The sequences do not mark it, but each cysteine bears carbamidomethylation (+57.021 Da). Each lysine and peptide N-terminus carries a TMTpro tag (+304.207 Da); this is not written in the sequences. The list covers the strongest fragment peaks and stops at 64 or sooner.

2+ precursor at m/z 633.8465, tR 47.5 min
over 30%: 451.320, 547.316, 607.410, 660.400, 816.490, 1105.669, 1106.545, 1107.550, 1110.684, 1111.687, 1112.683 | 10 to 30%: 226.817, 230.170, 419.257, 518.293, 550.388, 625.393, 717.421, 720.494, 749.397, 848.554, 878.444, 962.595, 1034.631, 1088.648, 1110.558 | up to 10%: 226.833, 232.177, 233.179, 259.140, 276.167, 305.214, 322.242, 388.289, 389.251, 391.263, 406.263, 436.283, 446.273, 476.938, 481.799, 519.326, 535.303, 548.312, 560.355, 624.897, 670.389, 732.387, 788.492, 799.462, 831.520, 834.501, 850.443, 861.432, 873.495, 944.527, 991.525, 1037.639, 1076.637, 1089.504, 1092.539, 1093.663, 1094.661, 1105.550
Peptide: TEVDELTR, probability 0.90
PTMs: only the fixed ones
Molecular formula: C47[13C]7H92N12[15N]2O20
Calculated monoisotopic mass: 1265.6788 Da
Mass error: -0.3 ppm
Bonds covered: 5 of 7
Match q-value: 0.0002
Measured neutral mass: 1265.678 Da
Order taken from the database: V3-D4, T7-R8
Fragment matches: 259.14 y(2)-NH3, 276.17 y(2), 305.21 whole tag, 389.25 y(3), 406.26 b(1), 518.29 y(4), 535.30 b(2), 732.39 y(6), 749.40 b(4), 850.44 a(5), 861.43 y(7), 878.44 b(5), 991.53 b(6)

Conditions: For digestion, trypsin was used. Acquisition was done on Orbitrap Fusion Lumos.